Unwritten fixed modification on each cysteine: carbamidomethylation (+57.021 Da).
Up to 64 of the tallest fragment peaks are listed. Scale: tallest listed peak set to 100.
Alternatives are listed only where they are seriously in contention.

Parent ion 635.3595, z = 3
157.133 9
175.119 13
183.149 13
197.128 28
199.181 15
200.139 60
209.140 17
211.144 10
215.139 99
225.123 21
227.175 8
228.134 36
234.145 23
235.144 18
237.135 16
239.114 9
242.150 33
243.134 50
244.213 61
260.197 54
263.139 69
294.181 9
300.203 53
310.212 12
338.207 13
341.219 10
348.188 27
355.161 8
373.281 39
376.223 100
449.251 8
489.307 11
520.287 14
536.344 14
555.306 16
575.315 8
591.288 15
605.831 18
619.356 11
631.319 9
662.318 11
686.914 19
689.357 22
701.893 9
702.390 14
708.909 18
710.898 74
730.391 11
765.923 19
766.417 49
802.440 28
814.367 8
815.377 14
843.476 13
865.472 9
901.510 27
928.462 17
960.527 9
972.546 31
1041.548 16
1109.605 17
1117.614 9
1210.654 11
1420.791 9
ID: ELIQPLTHAVINNINSK (99%)
Formula: C84H142N24O26 | Theoretical neutral mass: 1903.0527 Da | Precursor error: +2.1 ppm | Intensity explained: 41% | Protein match: Coatomer subunit beta (EHI_027720, A0A8U0WPC9) | Taxon: Entamoeba histolytica | Order not fixed by the main ion series: E1-L2, I3-Q4, P5-L6, N13-I14, S16-K17
Ions assigned:
a2: 215.139
b2-H2O: 225.123
y2: 234.145
b2: 243.134
b3-H2O: 338.207
y3: 348.188
internal PLTH: 449.251
internal PLTHA: 520.287
y10++: 555.306
y5: 575.315
y11++: 605.831
internal PLTHAV: 619.356
y6: 689.357
y13-H2O++: 701.893
y13-NH3++: 702.390
y13++: 710.898
y14-H2O++: 765.923
y14-NH3++: 766.417
y7: 802.440
y8: 901.510
y9: 972.546
y10: 1109.605
y11: 1210.654
y13: 1420.791

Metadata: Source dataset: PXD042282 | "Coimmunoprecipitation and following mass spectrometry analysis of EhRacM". Sample organism: Entamoeba histolytica HM-1:IMSS. Conditions of this sample: strain: HM-1:IMSS; material: trophozoites; genotype: empty vector (pEhEx-HA mock); treatment: DSP crosslinking; medium: BIS medium; extract: anti-HA co-immunoprecipitation eluate. The peptides result from digestion with trypsin. Data were collected on Orbitrap Fusion Lumos.